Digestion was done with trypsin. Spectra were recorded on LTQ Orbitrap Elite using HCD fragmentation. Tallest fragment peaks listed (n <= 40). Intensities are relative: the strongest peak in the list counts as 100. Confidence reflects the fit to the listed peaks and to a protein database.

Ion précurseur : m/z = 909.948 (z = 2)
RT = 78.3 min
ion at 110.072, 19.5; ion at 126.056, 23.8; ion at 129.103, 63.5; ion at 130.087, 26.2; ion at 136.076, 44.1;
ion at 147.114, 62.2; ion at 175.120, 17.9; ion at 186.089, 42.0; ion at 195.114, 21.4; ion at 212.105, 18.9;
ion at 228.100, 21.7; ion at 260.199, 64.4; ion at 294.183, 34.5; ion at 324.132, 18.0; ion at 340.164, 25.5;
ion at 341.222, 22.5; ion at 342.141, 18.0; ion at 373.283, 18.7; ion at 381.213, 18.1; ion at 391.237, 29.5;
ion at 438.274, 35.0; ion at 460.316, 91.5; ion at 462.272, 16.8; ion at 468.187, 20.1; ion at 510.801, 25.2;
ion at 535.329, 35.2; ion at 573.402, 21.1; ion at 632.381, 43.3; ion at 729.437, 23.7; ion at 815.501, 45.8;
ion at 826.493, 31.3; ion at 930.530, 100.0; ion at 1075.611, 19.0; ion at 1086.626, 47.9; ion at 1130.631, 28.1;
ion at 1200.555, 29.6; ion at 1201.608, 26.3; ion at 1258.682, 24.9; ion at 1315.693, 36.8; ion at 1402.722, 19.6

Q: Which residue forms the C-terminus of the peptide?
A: Lysine, i.e. K.

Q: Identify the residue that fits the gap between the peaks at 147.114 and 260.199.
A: The difference is 113.085, which corresponds to leucine or isoleucine (L/I), residue mass 113.084.

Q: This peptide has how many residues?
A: 21 residues.

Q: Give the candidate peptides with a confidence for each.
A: GSTGGGSGGDGVN(+0.98)GNAISILK [high]

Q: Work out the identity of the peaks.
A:
m/z 930.53: y9
m/z 460.32: y4
m/z 260.20: y2
m/z 129.10: y1-H2O
m/z 147.11: y1
m/z 1086.63: y11
m/z 815.50: y8
m/z 186.09: int NA
m/z 1315.69: y14
m/z 130.09: y1-NH3
m/z 1258.68: y13
m/z 228.10: b3-H2O
m/z 573.40: y5
m/z 1402.72: y15
m/z 373.28: y3
m/z 342.14: b5-H2O

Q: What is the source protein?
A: Mitochondrial thiamine pyrophosphate carrier 1 (CAALFM_C603390WA, A0A1D8PQ62), residues 242 to 262.

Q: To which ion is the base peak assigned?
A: Identity of m/z 930.530: y9 - the last 9 residues (NGNAISILK), charge 1+.